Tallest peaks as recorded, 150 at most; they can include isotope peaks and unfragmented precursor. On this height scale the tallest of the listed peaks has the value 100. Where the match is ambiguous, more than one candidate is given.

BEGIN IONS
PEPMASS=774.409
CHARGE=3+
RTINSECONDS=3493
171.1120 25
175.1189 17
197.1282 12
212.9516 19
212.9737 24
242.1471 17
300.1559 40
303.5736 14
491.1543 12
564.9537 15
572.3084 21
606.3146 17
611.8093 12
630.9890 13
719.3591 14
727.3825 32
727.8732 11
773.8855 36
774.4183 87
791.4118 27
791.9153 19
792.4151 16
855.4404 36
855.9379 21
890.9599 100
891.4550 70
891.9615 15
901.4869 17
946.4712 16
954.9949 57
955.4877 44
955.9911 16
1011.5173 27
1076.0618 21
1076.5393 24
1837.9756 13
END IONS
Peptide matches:
* GLELQAQQSRPPDASC[Propionamide]LPALR: 90%
Molecular formula: C98H165N31O32S | Theoretical neutral mass: 2320.1958 Da | Taxon: Bos taurus | Precursor neutral mass: 2320.205 Da | Stretches of unproven order: G1-L2, S9-D13, A14-L20
Marked peaks: 175.1189 y1 +R, 901.4869 y8, 727.3825 y13^2, 791.4118 y14^2 +Q, 855.4404 y15^2 +Q, 890.9599 y16^2 +A, 954.9949 y17^2 +Q, 1076.0618 y19^2 +EL, 171.1120 b2 +GL, 300.1559 b3 +E, 946.4712 y17-NH3^2, 791.9153 y14^2 isotope, 792.4151 y14^2 2nd isotope, 855.9379 y15^2 isotope, 891.4550 y16^2 isotope, 891.9615 y16^2 2nd isotope

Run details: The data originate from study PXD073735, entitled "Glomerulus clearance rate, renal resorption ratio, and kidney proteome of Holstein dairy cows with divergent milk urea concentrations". Taxonomy: Bos taurus. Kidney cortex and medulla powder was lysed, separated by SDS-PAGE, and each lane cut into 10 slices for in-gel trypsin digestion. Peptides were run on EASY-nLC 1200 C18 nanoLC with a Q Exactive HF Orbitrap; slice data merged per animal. Sample details: strain: German Holstein; material: kidney cortex and medulla; medium: total mixed ration, 15% crude protein. Enzyme: trypsin. Mass spectrometer: Q Exactive HF.